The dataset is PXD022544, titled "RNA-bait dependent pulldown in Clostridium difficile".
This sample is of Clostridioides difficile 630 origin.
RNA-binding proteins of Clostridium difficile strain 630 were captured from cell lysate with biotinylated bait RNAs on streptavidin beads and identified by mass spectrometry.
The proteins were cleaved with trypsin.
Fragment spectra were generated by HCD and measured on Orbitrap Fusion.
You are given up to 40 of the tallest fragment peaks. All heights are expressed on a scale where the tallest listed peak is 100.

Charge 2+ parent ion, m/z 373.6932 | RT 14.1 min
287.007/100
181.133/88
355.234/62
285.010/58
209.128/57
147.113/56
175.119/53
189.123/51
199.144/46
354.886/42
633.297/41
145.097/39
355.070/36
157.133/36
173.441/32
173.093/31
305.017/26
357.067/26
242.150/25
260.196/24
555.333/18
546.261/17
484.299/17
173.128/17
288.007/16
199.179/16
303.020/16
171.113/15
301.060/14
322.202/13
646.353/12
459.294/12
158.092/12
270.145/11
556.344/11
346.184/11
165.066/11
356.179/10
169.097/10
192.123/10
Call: ISAENGR - 90%
Chemical formula: C29H51N11O12
Calculated monoisotopic mass: 745.3719 Da
Measured neutral mass: 745.372 Da
Order not fixed by the main ion series: A3-E4, N5-G6
Assignments: 175.119: y1; 633.297: y6; 546.261: y5; 173.128: a2; 158.092: y1-NH3; 346.184: y3